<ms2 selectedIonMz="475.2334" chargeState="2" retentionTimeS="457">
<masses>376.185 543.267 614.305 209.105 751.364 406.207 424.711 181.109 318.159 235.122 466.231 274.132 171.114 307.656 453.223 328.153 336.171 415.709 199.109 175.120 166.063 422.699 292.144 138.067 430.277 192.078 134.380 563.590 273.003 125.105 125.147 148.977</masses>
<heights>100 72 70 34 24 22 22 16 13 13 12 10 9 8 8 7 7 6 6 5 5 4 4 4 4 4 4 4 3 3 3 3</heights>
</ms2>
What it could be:
1. TPHAHSSGR (0.99)
Formula: C38H60N16O13 | Share of listed intensity explained: 86% | Bonds covered: 6 of 8 | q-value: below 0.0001 | Source protein: Transcription elongation factor SPT6 (LOC113502227, A0A7E5WFP0) | Protein positions: 1705-1713 | Observed mass: 948.452 Da | Order not fixed by the main ion series: S6-G8
Explained peaks: a2 at 171.114; y1 at 175.120; int. HA-CO at 181.109; b2 at 199.109; int. HA at 209.105; int. PH at 235.122; y6 2+ at 307.656; b3-H2O at 318.159; b3 at 336.171; y7 2+ at 376.185; y4 at 406.207; y8-H2O 2+ at 415.709; y8 2+ at 424.711; precursor-H2O 2+ at 466.231; y5 at 543.267; y6 at 614.305; y7 at 751.364

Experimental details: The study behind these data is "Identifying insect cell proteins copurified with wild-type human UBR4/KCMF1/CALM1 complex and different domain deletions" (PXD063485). Organism of origin: Trichoplusia ni. The sample: strain: High Five cells; material: purified recombinant human UBR4/KCMF1/CALM1 complex with copurified insect proteins; extract: HisTrap affinity and size-exclusion purification. Proteolysis was carried out with trypsin. Acquisition details: instrument Orbitrap Exploris 480, fragmentation HCD.